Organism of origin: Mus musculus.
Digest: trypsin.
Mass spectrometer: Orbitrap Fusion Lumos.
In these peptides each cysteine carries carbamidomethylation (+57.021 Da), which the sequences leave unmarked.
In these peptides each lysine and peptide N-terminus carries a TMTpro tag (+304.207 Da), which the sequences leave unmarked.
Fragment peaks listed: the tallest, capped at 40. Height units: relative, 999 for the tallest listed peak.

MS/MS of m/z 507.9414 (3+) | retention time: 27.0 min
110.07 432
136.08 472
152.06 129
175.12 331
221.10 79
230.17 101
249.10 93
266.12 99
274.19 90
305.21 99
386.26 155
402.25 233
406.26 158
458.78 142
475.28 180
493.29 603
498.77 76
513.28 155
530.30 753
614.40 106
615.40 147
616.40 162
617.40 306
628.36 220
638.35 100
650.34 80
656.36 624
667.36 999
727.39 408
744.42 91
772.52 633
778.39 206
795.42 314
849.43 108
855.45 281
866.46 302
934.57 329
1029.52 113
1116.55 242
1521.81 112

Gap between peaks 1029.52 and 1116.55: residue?
For a gap of 87.03, the match is serine (S), with residue mass 87.03.

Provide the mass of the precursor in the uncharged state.
1520.802 Da, calculated as (m/z − 1.00728) × 3.

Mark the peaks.
667.36 -> y5 | 530.30 -> y4 | 656.36 -> b3 | 493.29 -> b2 | 136.08 -> imm(Y) | 110.07 -> imm(H) | 727.39 -> b4 | 175.12 -> y1 | 795.42 -> y6 | 866.46 -> y7 | 855.45 -> b5 | 1116.55 -> y9 | 402.25 -> y3 | 628.36 -> a3 | 778.39 -> y6-NH3 | 475.28 -> b2-H2O | 406.26 -> b1 | 513.28 -> y4-NH3 | 1029.52 -> y8 | 1521.81 -> parent | 849.43 -> y7-NH3 | 638.35 -> b3-H2O | 266.12 -> internal-QH | 305.21 -> cleaved tag | 274.19 -> y2 | 650.34 -> y5-NH3

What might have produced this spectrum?
TSYAQHQQVR [secure]

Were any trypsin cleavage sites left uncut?
It has none.

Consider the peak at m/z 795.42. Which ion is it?
Identity of m/z 795.42: y6 - the last 6 residues (QHQQVR), charge 1+.